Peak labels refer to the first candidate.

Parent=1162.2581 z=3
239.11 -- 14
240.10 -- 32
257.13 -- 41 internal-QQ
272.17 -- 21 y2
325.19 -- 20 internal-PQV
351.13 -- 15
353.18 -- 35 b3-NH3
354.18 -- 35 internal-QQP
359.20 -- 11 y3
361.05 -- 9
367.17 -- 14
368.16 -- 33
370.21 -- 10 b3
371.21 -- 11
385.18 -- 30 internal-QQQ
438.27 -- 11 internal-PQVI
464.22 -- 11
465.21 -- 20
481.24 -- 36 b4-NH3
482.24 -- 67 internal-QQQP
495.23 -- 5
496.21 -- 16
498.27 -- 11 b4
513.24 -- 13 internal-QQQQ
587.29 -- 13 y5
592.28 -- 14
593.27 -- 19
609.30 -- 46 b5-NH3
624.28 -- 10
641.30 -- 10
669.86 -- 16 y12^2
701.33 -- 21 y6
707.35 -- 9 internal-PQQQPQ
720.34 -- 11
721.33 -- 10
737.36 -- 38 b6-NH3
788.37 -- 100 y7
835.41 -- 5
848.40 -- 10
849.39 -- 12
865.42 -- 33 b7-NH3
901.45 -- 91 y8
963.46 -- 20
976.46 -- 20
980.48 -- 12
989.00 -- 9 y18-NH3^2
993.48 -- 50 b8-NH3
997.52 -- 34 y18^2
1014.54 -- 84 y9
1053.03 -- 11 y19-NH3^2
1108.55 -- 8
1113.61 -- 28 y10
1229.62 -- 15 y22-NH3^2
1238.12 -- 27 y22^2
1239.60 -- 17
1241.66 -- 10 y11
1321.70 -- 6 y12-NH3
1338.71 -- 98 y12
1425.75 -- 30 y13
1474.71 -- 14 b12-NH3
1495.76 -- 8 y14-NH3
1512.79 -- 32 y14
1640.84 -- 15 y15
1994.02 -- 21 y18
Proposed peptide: QLQQQQQQPQQQPQQQSSPQVIISNNNSPR
Conf.: good
Alternatives: QQLQQQQQPQQQPQQQSSPQVIISNNNSPR - speculative
The peaks leave doubt about the order of one residue pair.
Modified residues: none; Precursor mass error: +9.2 ppm; Explained intensity: 77%; Bond coverage: 17 of 29; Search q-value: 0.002; Protein match: PH domain-containing protein DDB_G0275795 (DDB_G0275795, Q1ZXL0); Taxon: Dictyostelium discoideum; Specificity: one end was not made by the enzyme; Residues whose order the peaks leave open: Q1-Q3, P9-Q12, P13-Q15, P29-R30

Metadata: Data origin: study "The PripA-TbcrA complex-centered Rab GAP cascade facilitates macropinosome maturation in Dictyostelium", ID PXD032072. The origin of the sample is Dictyostelium discoideum. Protease used: trypsin. For these measurements the instrument was Q Exactive and fragmentation was done by HCD.